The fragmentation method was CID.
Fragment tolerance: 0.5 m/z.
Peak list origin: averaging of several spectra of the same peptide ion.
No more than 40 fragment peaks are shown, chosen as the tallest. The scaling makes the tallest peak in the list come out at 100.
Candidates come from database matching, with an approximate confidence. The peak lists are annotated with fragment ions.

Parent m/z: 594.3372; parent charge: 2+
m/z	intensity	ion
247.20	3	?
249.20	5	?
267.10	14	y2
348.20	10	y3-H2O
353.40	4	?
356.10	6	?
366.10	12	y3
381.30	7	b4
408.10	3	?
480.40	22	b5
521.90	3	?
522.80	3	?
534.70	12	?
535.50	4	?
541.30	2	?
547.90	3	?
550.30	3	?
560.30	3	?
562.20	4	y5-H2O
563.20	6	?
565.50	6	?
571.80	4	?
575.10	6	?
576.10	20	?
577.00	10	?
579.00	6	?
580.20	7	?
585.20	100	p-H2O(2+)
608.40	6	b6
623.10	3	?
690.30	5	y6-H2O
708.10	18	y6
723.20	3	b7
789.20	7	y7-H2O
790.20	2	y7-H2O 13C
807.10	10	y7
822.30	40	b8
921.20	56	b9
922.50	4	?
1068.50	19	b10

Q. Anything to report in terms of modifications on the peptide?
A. No reportable modification.

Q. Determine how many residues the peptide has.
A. 11 amino acid residues.

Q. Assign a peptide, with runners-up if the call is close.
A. GPLLVQDVVFT
Reliability: confident, 99%